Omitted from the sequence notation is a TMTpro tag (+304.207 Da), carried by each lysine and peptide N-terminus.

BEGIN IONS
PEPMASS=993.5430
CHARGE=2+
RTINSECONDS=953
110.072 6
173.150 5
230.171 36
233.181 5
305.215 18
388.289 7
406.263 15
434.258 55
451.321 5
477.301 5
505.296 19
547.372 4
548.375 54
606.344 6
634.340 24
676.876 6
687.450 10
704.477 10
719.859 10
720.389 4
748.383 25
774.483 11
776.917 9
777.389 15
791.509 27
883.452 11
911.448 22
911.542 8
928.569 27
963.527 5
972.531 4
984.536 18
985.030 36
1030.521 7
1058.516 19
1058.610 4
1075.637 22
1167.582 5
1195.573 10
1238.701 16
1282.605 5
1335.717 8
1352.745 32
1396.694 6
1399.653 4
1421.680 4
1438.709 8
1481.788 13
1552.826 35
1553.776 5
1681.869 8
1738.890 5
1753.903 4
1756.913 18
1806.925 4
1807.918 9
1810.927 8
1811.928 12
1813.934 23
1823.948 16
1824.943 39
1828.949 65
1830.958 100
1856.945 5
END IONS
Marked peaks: 110.072 imm H, 305.215 intact tag, 406.263 a1, 434.258 b1, 451.321 y1, 477.301 a2, 505.296 b2, 548.375 y2, 606.344 a3, 634.340 b3, 676.876 y8(2+), 687.450 y3-17, 704.477 y3, 719.859 b9(2+), 720.389 a4, 748.383 b4, 774.483 y4-17, 776.917 y10(2+), 791.509 y4, 883.452 a5, 911.448 b5, 911.542 y5-17, 928.569 y5, 984.536 parent-18(2+), 985.030 parent-17(2+), 1030.521 a6, 1058.516 b6, 1058.610 y6-17, 1075.637 y6, 1167.582 a7, 1195.573 b7, 1238.701 y7, 1282.605 b8, 1335.717 y8-17, 1352.745 y8, 1421.680 b9-17, 1438.709 b9, 1481.788 y9, 1552.826 y10
Peptide candidates:
1) EAENYFHSRPK (confidence 99%)
Modified residues: only the fixed ones
Monoisotopic mass: 1985.0616 Da
Error: +5.0 ppm
Explained intensity: 60%
Backbone bonds with an ion: 10 of 10
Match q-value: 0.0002
From protein: Pyridoxine-5'-phosphate oxidase (Pnpo, Q91XF0)
Measured neutral mass: 1985.071 Da
Order not fixed by the main ion series: none

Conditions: This one is from Mus musculus. The enzyme used for digestion was trypsin. Instrument: Orbitrap Exploris 480; fragmentation: HCD.